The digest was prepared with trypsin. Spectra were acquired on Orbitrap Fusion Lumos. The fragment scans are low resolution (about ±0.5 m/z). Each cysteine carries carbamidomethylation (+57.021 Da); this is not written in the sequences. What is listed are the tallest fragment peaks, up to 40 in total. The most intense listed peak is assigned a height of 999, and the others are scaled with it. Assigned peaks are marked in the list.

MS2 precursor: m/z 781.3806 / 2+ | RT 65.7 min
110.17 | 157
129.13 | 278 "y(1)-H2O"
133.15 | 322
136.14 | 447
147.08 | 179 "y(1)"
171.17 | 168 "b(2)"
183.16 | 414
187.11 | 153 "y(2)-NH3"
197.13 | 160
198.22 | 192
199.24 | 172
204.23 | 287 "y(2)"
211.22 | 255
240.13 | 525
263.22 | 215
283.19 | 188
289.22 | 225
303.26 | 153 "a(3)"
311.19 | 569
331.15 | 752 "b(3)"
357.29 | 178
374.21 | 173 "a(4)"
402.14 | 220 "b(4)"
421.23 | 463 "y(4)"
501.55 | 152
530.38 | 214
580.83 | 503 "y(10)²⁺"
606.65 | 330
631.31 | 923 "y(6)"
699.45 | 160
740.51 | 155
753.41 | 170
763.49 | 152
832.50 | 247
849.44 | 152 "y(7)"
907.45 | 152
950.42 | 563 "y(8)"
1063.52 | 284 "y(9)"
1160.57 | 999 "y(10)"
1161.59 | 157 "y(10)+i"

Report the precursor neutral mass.
By the relation M = (m/z − 1.00728) × 2, M is 1560.747 Da.

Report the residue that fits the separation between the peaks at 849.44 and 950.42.
Gap: 100.98 | Match: threonine (T) | Residue mass: 101.05

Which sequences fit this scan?
IGCAPITW(+31.99)PIGCGK (very likely)

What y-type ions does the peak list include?
y1, y2, y4, y6, y7, y8, y9 and y10.

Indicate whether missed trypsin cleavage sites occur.
It has none.